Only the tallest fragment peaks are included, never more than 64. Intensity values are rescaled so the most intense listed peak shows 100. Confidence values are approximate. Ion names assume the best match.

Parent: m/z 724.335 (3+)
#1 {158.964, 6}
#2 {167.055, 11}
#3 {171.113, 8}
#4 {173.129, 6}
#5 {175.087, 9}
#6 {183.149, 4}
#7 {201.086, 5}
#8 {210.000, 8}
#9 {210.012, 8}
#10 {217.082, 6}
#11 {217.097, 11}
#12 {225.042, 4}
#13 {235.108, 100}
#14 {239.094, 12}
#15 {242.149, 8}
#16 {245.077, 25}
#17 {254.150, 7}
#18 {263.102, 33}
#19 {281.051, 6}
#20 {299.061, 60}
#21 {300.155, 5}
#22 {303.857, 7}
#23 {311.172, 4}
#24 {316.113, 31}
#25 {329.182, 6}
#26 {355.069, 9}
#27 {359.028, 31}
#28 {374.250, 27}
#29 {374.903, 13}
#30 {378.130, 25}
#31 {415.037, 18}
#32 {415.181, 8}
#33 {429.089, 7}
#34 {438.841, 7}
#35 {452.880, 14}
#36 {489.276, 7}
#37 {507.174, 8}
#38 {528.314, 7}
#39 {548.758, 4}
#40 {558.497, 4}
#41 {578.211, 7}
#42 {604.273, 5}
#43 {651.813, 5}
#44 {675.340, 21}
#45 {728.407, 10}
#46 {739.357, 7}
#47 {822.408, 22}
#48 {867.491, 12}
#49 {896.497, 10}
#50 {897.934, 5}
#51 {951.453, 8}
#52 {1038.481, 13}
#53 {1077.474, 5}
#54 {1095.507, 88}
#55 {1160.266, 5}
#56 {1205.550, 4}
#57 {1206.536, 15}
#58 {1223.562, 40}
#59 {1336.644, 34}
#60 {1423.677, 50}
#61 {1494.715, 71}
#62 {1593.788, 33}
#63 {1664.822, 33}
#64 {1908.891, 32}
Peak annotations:
- 374.250: y3 +ARK
- 489.276: y4 +D
- 675.340: y6 +GE
- 822.408: y7 +F
- 951.453: y8 +E
- 1038.481: y9 +S
- 1095.507: y10 +G
- 1223.562: y11 +Q
- 1336.644: y12 +L
- 1423.677: y13 +S
- 1494.715: y14 +A
- 1593.788: y15 +V
- 1664.822: y16 +A
- 1908.891: y18 +DE
- 263.102: b2 +DF
- 378.130: b3 +D
- 507.174: b4 +E
- 578.211: b5 +A
- 1205.550: y11-H2O
- 1206.536: y11-NH3
- 235.108: a2
- 171.113: int. AV
- 201.086: int. EA
- 217.082: int. SE
- 242.149: int. LQ
- 245.077: int. DE
- 300.155: int. EAV
- 311.172: int. SLQ-H2O
- 316.113: int. DEA
- 329.182: int. SLQ
- 415.181: int. DEAV
Rank 1: DFDEAVASLQGSEFGEDARK, 99%
Chemical formula: C92H139N25O36; Monoisotopic mass: 2169.9815 Da; Explained intensity: 70%; Bonds covered: 15 of 19; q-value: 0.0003; Protein's organism: Nitrososphaera viennensis; Neutral mass: 2169.983 Da; Order not fixed by the main ion series: D1-F2, G15-E16, A18-K20

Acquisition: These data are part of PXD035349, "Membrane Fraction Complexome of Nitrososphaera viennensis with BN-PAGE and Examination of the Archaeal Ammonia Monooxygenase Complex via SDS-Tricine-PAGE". The sample under study is from Nitrososphaera viennensis EN76. Sample conditions: strain: EN76; material: membrane fraction; medium: freshwater medium with ammonium chloride and pyruvate; setting: continuous bioreactor culture; extract: n-dodecyl-beta-D-maltoside solubilised membrane proteins, gel bands. Protease: trypsin. Analysis was carried out on Q Exactive HF. These are deconvoluted peaks, so an ion of higher charge, the precursor included, can appear at its 1+ m/z.